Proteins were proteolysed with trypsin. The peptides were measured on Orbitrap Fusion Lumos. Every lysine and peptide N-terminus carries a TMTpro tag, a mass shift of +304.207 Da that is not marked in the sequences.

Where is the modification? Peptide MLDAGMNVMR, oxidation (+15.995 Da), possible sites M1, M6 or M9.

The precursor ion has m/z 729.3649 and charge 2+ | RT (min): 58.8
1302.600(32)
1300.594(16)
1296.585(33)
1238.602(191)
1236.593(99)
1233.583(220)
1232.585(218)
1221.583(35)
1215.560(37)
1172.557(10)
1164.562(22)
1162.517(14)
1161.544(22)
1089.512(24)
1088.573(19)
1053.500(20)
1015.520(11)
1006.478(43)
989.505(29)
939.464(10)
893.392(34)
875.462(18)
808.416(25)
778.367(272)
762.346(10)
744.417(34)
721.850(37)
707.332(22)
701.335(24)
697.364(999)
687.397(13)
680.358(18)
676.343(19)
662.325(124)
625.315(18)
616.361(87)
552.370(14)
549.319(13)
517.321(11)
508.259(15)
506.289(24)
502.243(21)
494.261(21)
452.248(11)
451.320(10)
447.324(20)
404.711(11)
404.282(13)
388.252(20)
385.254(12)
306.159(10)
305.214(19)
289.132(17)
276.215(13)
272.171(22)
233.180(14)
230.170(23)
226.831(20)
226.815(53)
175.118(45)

M1 is the site: M(+15.99)LDAGMNVMR. Evidence: y7 at 778.367, y8 at 893.392 and y9 at 1006.478. Fits M1. Does not fit M6. Localization to M1 is in line with y7 at 778.367, y8 at 893.392 and y9 at 1006.478; localization to M9 is not.

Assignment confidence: 99%
Peak assignments: y1 (175.118); y2 (306.159); y6 (707.332); y7 (778.367); y8 (893.392); y9 (1006.478); b1 (452.248); b3 (680.358); b5 (808.416); b6 (939.464); b7 (1053.500); y2-17 (289.132); y4-17 (502.243); b3-64 (616.361); b4-64 (687.397); b5-64 (744.417); b6-64 (875.462); b7-64 (989.505); b8-64 (1088.573); parent-64^2+ (697.364); tag ion (305.214)